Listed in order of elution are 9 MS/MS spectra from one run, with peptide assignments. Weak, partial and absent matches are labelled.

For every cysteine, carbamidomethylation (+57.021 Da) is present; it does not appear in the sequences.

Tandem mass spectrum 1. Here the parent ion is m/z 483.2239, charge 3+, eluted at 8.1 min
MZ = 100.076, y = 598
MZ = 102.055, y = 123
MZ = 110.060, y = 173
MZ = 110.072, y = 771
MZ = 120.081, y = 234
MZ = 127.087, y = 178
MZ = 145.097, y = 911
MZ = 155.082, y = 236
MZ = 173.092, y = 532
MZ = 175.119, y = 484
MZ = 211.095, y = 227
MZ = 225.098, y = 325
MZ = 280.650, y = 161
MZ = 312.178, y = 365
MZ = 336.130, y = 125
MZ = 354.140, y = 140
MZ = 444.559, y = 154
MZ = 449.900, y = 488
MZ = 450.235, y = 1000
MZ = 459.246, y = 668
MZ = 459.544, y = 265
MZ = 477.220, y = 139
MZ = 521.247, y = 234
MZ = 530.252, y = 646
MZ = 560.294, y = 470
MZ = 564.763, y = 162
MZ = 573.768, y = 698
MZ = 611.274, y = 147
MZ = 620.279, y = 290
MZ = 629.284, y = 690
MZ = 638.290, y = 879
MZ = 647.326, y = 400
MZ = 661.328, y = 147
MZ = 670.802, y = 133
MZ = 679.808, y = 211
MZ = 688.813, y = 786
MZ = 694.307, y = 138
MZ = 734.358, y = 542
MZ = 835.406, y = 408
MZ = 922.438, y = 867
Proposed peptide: ATESHSTSSTFHR
Reliability: near certain, 99%
Ion assignments:
102.055: Imm-E
110.072: Imm-H
120.081: Imm-F
145.097: a(2)
155.082: b(2)-H2O
173.092: b(2)
175.119: y(1)
225.098: int(SH)
280.650: y(4)++
312.178: y(2)
336.130: int(ESH-H2O)
354.140: int(ESH)
459.246: y(3)
459.544: y(12)+++
477.220: precursor-H2O+++
521.247: y(9)-H2O++
530.252: y(9)++
560.294: y(4)
564.763: y(10)-H2O++
573.768: y(10)++
629.284: y(11)-H2O++
638.290: y(11)++
647.326: y(5)
679.808: y(12)-H2O++
688.813: y(12)++
734.358: y(6)
835.406: y(7)
922.438: y(8)

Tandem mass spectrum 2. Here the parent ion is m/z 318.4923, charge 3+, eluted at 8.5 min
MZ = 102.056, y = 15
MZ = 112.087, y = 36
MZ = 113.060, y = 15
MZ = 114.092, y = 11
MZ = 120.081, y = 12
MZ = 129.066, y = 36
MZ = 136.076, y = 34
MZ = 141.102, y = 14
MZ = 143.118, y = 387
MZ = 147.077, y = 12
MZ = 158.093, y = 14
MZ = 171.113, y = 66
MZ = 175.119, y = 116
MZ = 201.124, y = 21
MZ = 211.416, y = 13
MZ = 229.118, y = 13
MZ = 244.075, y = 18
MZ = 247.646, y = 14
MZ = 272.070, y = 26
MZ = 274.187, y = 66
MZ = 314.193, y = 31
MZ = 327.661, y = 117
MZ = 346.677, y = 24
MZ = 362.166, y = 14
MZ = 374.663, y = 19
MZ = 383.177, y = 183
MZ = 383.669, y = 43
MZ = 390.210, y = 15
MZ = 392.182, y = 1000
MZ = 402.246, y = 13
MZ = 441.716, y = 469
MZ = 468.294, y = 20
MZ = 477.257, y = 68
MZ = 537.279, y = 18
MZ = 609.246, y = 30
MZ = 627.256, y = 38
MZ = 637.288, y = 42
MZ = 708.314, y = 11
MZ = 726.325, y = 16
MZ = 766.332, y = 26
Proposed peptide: AVECYRR
Reliability: near certain, 99%
Ion assignments:
102.056: Imm-E
112.087: Imm-R-NH3
136.076: Imm-Y
143.118: a(2)
158.093: y(1)-NH3
171.113: b(2)
175.119: y(1)
201.124: int(VE-CO)
229.118: int(VE)
247.646: y(3)++
314.193: y(2)-NH3
327.661: y(4)++
383.177: y(5)-H2O++
383.669: y(5)-NH3++
392.182: y(5)++
441.716: y(6)++
477.257: y(3)-NH3
609.246: int(ECYR)
637.288: y(4)-NH3
766.332: y(5)-NH3

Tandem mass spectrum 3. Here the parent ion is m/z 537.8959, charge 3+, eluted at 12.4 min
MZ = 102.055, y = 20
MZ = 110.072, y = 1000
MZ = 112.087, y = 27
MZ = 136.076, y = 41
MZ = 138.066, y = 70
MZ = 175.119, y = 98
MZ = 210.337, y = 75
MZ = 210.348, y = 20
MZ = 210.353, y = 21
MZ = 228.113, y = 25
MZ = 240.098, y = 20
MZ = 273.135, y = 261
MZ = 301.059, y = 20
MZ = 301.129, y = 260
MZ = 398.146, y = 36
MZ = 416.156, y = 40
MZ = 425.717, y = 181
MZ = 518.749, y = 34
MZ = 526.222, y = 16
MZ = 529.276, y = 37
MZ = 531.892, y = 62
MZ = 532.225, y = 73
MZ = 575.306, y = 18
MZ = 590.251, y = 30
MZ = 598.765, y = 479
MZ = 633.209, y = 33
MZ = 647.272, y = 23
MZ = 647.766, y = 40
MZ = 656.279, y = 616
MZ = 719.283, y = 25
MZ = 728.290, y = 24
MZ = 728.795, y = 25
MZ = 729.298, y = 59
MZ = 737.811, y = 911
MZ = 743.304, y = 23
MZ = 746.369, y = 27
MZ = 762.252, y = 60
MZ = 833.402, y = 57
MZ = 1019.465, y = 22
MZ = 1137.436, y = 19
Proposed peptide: HYDCGESGNNFRR
Reliability: near certain, 99%
Ion assignments:
102.055: Imm-E
110.072: Imm-H
112.087: Imm-R-NH3
136.076: Imm-Y
175.119: y(1)
273.135: a(2)
301.129: b(2)
398.146: b(3)-H2O
416.156: b(3)
425.717: y(7)++
518.749: y(9)++
531.892: precursor-H2O+++
532.225: precursor-NH3+++
575.306: y(4)-NH3
590.251: y(10)-NH3++
598.765: y(10)++
633.209: b(5)
647.272: y(11)-H2O++
647.766: y(11)-NH3++
656.279: y(11)++
719.283: b(12)++
729.298: y(12)-NH3++
737.811: y(12)++
746.369: y(6)-NH3
762.252: b(6)
833.402: y(7)-NH3
1019.465: y(9)-NH3

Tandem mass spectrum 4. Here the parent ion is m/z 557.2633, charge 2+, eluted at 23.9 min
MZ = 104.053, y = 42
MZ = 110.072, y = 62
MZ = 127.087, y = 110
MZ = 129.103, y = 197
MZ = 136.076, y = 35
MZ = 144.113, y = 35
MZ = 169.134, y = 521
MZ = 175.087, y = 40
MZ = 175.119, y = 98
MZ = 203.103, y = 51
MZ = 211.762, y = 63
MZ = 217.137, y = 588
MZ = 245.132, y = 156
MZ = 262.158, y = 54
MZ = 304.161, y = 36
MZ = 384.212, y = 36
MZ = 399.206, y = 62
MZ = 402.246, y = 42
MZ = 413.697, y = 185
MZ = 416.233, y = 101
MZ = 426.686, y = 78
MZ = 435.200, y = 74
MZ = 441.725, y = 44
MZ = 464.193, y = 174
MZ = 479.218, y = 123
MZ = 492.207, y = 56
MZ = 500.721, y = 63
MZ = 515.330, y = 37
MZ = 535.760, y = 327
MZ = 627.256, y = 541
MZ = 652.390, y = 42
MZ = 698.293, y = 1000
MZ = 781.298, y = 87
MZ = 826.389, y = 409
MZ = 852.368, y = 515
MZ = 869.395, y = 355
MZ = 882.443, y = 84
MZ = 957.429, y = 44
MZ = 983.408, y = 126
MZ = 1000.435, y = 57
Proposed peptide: [Carbamyl]-LMKAYCER
Reliability: likely, 70%
Could also be: LMK[Carbamyl]AYCER (long shot, 25%)
Ion assignments for the first candidate:
104.053: Imm-M
129.103: a(1)
136.076: Imm-Y
175.119: y(1)
304.161: y(2)
399.206: b(3)-NH3
413.697: y(6)++
416.233: b(3)
464.193: y(3)
479.218: y(7)++
627.256: y(4)
698.293: y(5)
826.389: y(6)
957.429: y(7)

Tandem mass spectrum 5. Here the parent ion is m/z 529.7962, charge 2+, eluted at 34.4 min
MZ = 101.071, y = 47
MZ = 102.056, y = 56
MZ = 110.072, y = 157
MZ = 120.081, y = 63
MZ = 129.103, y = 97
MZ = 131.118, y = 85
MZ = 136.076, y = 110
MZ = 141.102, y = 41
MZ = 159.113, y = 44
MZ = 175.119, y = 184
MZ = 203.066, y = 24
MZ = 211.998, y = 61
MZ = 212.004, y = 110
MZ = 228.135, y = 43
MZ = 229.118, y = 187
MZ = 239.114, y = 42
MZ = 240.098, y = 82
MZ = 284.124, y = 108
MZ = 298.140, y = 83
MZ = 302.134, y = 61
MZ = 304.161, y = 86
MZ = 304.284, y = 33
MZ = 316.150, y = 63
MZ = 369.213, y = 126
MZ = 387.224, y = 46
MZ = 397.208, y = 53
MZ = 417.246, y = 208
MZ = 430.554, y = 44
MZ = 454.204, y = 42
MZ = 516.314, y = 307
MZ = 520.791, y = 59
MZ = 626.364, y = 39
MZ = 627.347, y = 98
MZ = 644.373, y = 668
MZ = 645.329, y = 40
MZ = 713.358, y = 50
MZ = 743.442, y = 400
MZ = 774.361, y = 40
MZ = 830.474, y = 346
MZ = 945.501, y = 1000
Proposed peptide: LN[Deamidated]SVQVLER
Reliability: near certain, 99%
Ion assignments:
101.071: Imm-Q
102.056: Imm-E
175.119: y(1)
203.066: int(N[Deamidated]S)
228.135: int(VQ)
229.118: b(2)
284.124: int(N[Deamidated]SV-H2O)
298.140: b(3)-H2O
302.134: int(N[Deamidated]SV)
304.161: y(2)
316.150: b(3)
397.208: b(4)-H2O
417.246: y(3)
516.314: y(4)
520.791: precursor-H2O++
626.364: y(5)-H2O
627.347: y(5)-NH3
644.373: y(5)
743.442: y(6)
830.474: y(7)
945.501: y(8)

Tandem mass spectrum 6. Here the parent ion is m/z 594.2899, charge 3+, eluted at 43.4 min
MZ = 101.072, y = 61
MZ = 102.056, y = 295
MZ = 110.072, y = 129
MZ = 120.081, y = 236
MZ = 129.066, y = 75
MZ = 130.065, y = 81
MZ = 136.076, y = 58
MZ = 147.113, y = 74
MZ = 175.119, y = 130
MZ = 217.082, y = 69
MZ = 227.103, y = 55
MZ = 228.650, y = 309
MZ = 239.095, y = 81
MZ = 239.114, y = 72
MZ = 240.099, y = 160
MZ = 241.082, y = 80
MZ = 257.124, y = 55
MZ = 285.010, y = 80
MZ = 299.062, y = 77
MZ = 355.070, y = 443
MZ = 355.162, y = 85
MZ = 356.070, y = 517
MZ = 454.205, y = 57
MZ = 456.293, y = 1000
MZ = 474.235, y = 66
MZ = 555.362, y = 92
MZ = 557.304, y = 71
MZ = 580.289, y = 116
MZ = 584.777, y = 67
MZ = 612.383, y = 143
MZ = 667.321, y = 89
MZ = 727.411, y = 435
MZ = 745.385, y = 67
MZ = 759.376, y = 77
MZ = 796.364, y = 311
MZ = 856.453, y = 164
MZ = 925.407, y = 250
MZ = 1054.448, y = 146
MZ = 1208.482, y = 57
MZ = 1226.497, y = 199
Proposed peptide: ERFFSEEEN[Deamidated]GVPIAR
Reliability: near certain, 99%
Ion assignments:
102.056: a(1)
120.081: Imm-F
175.119: y(1)
217.082: int(SE)
228.650: y(4)++
454.205: b(7)-H2O++
456.293: y(4)
555.362: y(5)
580.289: b(4)
612.383: y(6)
667.321: b(5)
727.411: y(7)
796.364: b(6)
856.453: y(8)
925.407: b(7)
1054.448: b(8)
1208.482: b(10)-H2O
1226.497: b(10)

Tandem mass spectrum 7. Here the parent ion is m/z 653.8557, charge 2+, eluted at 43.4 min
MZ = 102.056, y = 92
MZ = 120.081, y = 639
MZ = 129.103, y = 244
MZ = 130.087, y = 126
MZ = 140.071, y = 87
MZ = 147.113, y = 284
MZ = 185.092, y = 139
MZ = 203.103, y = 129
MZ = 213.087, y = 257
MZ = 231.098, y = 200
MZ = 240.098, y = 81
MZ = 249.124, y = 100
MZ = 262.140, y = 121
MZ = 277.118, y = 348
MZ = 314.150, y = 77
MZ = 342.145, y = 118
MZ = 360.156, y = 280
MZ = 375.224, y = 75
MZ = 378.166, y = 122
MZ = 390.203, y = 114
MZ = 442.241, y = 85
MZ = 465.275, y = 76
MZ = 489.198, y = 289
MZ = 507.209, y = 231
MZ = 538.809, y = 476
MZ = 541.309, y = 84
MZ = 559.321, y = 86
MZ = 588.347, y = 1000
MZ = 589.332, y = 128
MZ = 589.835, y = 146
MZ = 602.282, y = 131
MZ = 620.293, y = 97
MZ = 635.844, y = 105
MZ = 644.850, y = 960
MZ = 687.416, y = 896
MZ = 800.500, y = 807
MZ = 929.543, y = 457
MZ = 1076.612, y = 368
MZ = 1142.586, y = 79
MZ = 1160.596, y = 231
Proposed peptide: ETFELVGRLDK
Reliability: near certain, 99%
Ion assignments:
102.056: a(1)
120.081: Imm-F
129.103: y(1)-H2O
130.087: y(1)-NH3
147.113: y(1)
203.103: a(2)
213.087: b(2)-H2O
231.098: b(2)
249.124: int(TF)
262.140: y(2)
277.118: int(FE)
360.156: b(3)-H2O
375.224: y(3)
378.166: b(3)
390.203: int(FEL)
442.241: int(GRLD)
465.275: y(8)++
489.198: b(4)-H2O
507.209: b(4)
538.809: y(9)++
588.347: y(5)
589.332: y(10)++
589.835: y(10)++ isotope
602.282: b(5)-H2O
620.293: b(5)
644.850: precursor-H2O++
687.416: y(6)
800.500: y(7)
929.543: y(8)
1076.612: y(9)
1142.586: b(10)-H2O
1160.596: b(10)

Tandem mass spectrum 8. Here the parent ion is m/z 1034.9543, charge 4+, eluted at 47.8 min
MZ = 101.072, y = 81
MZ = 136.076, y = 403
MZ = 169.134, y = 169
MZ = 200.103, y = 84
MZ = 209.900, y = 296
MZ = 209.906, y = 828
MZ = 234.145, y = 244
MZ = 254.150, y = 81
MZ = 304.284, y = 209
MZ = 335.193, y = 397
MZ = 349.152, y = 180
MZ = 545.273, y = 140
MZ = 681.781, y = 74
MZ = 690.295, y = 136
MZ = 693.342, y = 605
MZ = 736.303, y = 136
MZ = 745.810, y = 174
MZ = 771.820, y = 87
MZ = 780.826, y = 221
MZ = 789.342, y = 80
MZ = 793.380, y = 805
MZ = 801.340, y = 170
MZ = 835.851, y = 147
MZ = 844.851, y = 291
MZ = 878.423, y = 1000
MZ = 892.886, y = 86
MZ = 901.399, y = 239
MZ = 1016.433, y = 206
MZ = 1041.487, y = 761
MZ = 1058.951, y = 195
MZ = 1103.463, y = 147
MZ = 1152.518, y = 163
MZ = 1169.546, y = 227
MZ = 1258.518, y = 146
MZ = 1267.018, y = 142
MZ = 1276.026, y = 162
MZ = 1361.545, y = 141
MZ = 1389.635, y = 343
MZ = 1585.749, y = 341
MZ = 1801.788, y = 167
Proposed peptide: TSDSSSHVSQSEEQAQIDAEMDSTPVGYQYGQGSDVTSK selected as M+1
Reliability: very likely, 90%
Ion assignments:
101.072: Imm-Q
136.076: Imm-Y
200.103: int(QA)
234.145: y(2)
254.150: int(PVG)
335.193: y(3)
349.152: int(GYQ)
545.273: int(PVGYQ)
693.342: y(7)
736.303: b(14)-H2O++
771.820: b(15)-H2O++
780.826: b(15)++
793.380: y(15)++
801.340: b(8)
835.851: b(16)-H2O++
844.851: b(16)++
878.423: y(9)
892.886: b(17)-NH3++
901.399: b(17)++
1016.433: b(10)
1041.487: y(10)
1058.951: b(20)++
1103.463: b(11)
1152.518: y(11)-NH3
1169.546: y(11)
1267.018: b(24)-H2O++
1276.026: b(24)++
1361.545: b(13)
1389.635: y(13)
1585.749: y(15)
1801.788: b(17)

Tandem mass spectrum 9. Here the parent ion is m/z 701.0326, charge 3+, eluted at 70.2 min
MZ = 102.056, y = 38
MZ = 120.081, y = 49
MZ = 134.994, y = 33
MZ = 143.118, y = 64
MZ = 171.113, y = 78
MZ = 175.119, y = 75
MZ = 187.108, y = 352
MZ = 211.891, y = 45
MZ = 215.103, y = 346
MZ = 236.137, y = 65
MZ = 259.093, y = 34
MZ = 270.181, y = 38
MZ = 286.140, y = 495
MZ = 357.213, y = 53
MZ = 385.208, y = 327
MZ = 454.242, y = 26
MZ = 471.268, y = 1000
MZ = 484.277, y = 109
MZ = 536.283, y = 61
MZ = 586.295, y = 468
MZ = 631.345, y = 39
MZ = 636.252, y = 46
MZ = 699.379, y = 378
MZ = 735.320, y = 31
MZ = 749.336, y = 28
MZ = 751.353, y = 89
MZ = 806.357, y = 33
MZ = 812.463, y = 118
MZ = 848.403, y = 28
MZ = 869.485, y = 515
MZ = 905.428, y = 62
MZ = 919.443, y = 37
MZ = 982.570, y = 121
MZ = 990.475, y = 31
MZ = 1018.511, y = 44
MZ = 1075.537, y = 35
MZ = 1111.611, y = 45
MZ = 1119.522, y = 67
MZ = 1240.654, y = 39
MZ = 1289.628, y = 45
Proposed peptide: DVAVVFTEEELGLLDPAQR
Reliability: near certain, 99%
Ion assignments:
102.056: Imm-E
120.081: Imm-F
143.118: int(VA-CO)
171.113: int(VA)
175.119: y(1)
187.108: a(2)
215.103: b(2)
236.137: y(4)++
259.093: int(EE)
270.181: int(VAV)
286.140: b(3)
357.213: a(4)
385.208: b(4)
454.242: y(4)-NH3
471.268: y(4)
484.277: b(5)
586.295: y(5)
631.345: b(6)
699.379: y(6)
812.463: y(7)
869.485: y(8)
982.570: y(9)
990.475: b(9)
1111.611: y(10)
1119.522: b(10)
1240.654: y(11)
1289.628: b(12)

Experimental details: The sample derives from Homo sapiens. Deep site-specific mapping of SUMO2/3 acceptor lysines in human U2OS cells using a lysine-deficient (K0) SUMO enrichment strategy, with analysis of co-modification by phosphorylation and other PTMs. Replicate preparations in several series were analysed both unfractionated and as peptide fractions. The sample: strain: U2OS; material: cells; method: Q Exactive HF; fraction: F2. Proteins were digested with trypsin. Fragmentation by HCD.